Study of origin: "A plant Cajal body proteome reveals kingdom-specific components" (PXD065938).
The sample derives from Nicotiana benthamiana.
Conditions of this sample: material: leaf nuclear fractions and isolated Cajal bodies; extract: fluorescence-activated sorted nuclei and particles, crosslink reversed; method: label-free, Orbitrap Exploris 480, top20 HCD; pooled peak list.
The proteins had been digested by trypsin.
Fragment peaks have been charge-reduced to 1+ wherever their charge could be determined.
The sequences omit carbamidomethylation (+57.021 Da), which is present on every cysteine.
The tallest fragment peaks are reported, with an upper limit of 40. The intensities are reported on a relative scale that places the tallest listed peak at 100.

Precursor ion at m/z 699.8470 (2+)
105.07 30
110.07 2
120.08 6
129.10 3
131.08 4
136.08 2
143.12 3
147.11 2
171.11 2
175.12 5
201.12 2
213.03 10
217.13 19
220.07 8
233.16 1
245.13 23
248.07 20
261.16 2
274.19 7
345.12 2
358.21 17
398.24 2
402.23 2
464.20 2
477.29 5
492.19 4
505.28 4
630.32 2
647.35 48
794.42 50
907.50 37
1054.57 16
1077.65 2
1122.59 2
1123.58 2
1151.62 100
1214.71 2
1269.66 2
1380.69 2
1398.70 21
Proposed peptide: SCPFLFPFEVR
Match probability: 0.99
Other possibilities: none
Chemical formula: C67H95N15O16S
Theoretical neutral mass: 1397.6802 Da
Mass error: -0.5 ppm
Backbone bonds with an ion: 7 of 10
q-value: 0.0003
Measured neutral mass: 1397.679 Da
Order not fixed by the main ion series: S1-C2, P7-E9
Fragment annotation: 120.08 is imm F, 175.12 is y1+, 217.13 is int(PF-CO), 220.07 is a2+, 233.16 is int(FL-CO), 245.13 is int(PF), 248.07 is b2+, 261.16 is int(FL), 274.19 is y2+, 345.12 is b3+, 358.21 is int(PFL), 464.20 is a4+, 492.19 is b4+, 505.28 is int(PFLF), 630.32 is y5-NH3+, 647.35 is y5+, 794.42 is y6+, 907.50 is y7+, 1054.57 is y8+, 1151.62 is y9+